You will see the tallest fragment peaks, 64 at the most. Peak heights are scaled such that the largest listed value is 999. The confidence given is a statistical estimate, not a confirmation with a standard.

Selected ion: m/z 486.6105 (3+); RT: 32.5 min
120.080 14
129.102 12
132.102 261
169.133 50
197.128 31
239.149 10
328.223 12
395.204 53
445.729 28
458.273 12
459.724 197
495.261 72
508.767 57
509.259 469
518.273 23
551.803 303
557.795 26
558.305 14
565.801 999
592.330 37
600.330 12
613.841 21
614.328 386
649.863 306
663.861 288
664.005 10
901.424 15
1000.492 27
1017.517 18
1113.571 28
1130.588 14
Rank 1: VRFDRDEVIPVI
Confidence: 0.99
Next best: n/a
Calculated mass: 1456.8038 Da
Mass error: +4.0 ppm
Explained intensity: 76%
Bond coverage: 7 of 11
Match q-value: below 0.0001
Protein's organism: Akkermansia muciniphila
Measured neutral mass: 1456.810 Da
Fragment annotation: 120.08 b2-NH3++ | 132.10 y1 | 169.13 PV-CO internal | 197.13 PV internal | 239.15 b2-NH3 | 328.22 y3 | 395.20 b6++ | 459.72 b7++ | 509.26 b8++ | 518.27 b4 | 565.80 b9++ | 614.33 b10++ | 663.86 b11++ | 1000.49 b8-NH3 | 1017.52 b8 | 1113.57 b9-NH3 | 1130.59 b9

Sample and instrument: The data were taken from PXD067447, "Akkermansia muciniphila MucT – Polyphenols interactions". Sample source (organism): Akkermansia muciniphila ATCC BAA-835. Experimental condition: strain: MucT (ATCC BAA-835); material: cells; medium: basal medium; treatment: vehicle control; time: 12 h. Proteins were subjected to digestion with trypsin. Fragmentation by HCD; spectra measured on Orbitrap Exploris 480.